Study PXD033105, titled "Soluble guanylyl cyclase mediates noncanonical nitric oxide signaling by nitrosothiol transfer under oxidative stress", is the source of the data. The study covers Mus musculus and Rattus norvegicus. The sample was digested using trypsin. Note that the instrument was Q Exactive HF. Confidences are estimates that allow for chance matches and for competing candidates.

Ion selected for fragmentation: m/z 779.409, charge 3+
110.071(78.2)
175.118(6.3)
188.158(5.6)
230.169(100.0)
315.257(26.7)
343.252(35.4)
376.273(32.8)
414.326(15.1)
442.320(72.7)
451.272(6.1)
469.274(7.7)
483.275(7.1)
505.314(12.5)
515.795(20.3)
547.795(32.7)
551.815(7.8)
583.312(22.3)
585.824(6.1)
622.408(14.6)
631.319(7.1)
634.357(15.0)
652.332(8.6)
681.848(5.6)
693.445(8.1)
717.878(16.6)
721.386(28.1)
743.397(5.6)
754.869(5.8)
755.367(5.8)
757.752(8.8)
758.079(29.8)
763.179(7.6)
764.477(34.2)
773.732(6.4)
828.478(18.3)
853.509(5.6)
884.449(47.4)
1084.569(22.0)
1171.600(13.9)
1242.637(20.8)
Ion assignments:
110.071 → Imm-H
230.169 → tag ion
315.257 → a1
343.252 → b1
376.273 → y1
414.326 → a2
442.320 → b2
483.275 → b7(2+)
505.314 → y2
547.795 → b8(2+)
583.312 → b9(2+)
622.408 → b4-CH4SO
634.357 → y3
693.445 → b5-CH4SO
717.878 → b12-H2O(2+)
721.386 → y4
754.869 → y11(2+)
755.367 → y11(2+) isotope
758.079 → precursor-CH4SO(3+)
764.477 → b6-CH4SO
773.732 → precursor-NH3(3+)
828.478 → b6
884.449 → y5
1084.569 → y7
1171.600 → y8
1242.637 → y9
Sequences that fit:
1. [+229.1629]-LVPM[+15.9949]AAHEASSLYSEEK[+229.1629] (very strong, 99%)
Molecular formula: C97[13C]8H168N22[15N]2O33S
Share of listed intensity explained: 87%
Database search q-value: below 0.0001
Precursor neutral mass: 2335.205 Da
Order taken from the database: P3-A6, S11-L12